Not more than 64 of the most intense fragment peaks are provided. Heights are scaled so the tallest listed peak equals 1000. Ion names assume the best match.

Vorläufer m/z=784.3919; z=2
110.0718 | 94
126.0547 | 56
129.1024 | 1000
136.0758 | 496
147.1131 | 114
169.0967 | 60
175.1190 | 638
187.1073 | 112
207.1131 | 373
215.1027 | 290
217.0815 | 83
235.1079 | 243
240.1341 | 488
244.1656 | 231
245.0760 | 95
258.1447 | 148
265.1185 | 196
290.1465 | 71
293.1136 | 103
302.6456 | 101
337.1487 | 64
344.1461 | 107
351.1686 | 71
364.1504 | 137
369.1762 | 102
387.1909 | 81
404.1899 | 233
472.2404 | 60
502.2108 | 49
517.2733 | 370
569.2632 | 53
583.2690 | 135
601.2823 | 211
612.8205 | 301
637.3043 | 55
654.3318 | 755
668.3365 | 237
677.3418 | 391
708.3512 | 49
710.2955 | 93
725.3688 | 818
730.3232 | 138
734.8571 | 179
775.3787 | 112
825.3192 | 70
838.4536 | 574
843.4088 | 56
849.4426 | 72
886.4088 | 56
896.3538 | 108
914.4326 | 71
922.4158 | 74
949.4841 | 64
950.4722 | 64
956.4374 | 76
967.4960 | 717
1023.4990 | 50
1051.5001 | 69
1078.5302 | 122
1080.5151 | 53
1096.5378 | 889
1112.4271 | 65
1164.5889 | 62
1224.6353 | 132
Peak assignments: {"110.0718": "imm H", "175.1190": "y1", "187.1073": "a2", "215.1027": "b2", "217.0815": "internal-DE-28", "240.1341": "internal-EK-18", "245.0760": "internal-DE", "258.1447": "internal-EK", "290.1465": "y2", "344.1461": "b3", "404.1899": "y3", "472.2404": "b4", "502.2108": "internal-DEKE", "517.2733": "y4", "583.2690": "b5-18", "601.2823": "b5", "612.8205": "y10^2", "637.3043": "y5-17", "654.3318": "y5", "668.3365": "y11-18^2", "677.3418": "y11^2", "725.3688": "y6", "730.3232": "b6", "734.8571": "y12^2", "775.3787": "precursor-18^2", "838.4536": "y7", "843.4088": "b7", "949.4841": "y8-18", "950.4722": "y8-17", "967.4960": "y8", "1051.5001": "b9", "1078.5302": "y9-18", "1096.5378": "y9", "1164.5889": "b10", "1224.6353": "y10"}
Candidate sequences: {"VDEKEELAHLNDR": "99%"}
Mods: none
Formula: C65H106N20O25
Theoretical neutral mass: 1566.7638 Da
Explained intensity: 67%
Bonds covered: 12 of 12
From protein: Lamin (EmuJ_000973400, A0A068YFE8)
Precursor neutral mass: 1566.769 Da
Residues the ladder does not order: none

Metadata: The sample is from Echinococcus multilocularis. Recorded for this sample: material: metacestode vesicle tissue; method: nanoLC C18, Q Exactive, data-dependent label-free. Peptides were generated by digestion with trypsin. Fragmented using HCD.